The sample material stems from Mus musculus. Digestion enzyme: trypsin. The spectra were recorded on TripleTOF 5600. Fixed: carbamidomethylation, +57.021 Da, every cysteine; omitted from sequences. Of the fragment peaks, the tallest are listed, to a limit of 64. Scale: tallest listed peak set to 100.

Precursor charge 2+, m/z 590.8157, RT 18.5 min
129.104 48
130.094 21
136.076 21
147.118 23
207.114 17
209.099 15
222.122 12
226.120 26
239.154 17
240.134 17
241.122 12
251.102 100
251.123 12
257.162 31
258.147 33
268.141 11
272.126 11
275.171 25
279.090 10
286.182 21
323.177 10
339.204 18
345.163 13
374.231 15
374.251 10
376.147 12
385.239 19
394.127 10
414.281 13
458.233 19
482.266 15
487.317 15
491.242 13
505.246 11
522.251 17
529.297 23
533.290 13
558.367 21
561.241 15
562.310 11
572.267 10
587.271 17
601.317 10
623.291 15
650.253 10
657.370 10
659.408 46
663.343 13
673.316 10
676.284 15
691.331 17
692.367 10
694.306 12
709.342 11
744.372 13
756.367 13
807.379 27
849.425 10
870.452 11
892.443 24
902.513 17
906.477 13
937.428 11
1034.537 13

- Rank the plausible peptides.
  DYDKTALVQK [high, 99%]

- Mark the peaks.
  275.171 -> y2 | 487.317 -> y4 | 558.367 -> y5 | 659.408 -> y6 | 902.513 -> y8 | 533.290 -> y9++ | 394.127 -> b3 | 694.306 -> b6 | 807.379 -> b7 | 257.162 -> y2-H2O | 258.147 -> y2-NH3 | 676.284 -> b6-H2O | 251.102 -> a2 | 136.076 -> Y immonium

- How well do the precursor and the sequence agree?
  With a calculated m/z of 590.8141, the error comes to +2.8 ppm.

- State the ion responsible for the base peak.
  At m/z 251.102 the ion is a2, which denotes the first 2 residues (DY), charge 1+, minus CO.

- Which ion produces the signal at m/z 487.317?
  Identity of m/z 487.317: y4 - the last 4 residues (LVQK), charge 1+.

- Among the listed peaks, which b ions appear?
  b3, b6 and b7.